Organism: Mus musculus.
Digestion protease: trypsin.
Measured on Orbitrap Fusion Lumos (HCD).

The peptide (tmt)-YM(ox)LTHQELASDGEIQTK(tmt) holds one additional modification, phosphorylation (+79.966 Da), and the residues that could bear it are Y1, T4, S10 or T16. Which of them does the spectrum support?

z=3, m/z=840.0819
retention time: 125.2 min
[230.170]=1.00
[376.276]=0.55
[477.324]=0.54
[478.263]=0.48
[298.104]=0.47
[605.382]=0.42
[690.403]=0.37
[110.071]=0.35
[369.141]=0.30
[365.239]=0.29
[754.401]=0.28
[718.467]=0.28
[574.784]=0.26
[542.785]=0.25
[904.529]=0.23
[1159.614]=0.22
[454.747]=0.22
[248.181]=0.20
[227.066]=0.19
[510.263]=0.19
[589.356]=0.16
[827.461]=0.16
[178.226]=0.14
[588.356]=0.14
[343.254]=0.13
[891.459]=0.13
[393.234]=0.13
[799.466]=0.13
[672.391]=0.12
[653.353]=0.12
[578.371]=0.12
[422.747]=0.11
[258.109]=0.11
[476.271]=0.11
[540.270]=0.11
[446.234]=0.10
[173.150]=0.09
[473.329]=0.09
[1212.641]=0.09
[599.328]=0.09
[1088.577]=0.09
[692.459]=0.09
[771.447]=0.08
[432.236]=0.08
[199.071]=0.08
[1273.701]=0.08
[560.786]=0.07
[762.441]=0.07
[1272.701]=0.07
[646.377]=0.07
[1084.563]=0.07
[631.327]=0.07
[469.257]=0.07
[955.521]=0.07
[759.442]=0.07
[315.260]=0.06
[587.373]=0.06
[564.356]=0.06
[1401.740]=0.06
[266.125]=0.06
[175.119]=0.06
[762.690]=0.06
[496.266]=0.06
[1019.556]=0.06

The site is S10, and the peptide is written (tmt)-YM(ox)LTHQELAS(ph)DGEIQTK(tmt). The evidence from b6^2 at 510.263, b7^2 at 574.784 and b4 at 754.401 fits S10 and not T4. For y2 at 477.324, y3 at 605.382 and y4 at 718.467, S10 gives a match and placement on T16 gives none. Ion evidence (b6^2 at 510.263, b7^2 at 574.784 and b4 at 754.401) fits S10, not Y1.

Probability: 99%
Explained peaks:
  110.071 H immonium
  230.170 cleaved tag
  258.109 internal-QE
  266.125 internal-HQ
  365.239 a1
  376.276 y1
  393.234 b1
  446.234 b5^2
  476.271 b2-CH4SO
  477.324 y2
  510.263 b6^2
  540.270 b2
  574.784 b7^2
  587.373 y3-H2O
  588.356 y3-NH3
  589.356 b3-CH4SO
  605.382 y3
  631.327 b8^2
  653.353 b3
  690.403 b4-CH4SO
  718.467 y4
  754.401 b4
  827.461 b5-CH4SO
  891.459 b5
  904.529 y6
  955.521 b6-CH4SO
  1019.556 y7
  1084.563 b7-CH4SO
  1088.577 y8-H3PO4
  1159.614 y9-H3PO4
  1272.701 y10-H3PO4
  1273.701 y10-H3PO4 M+1
  1401.740 y11-H3PO4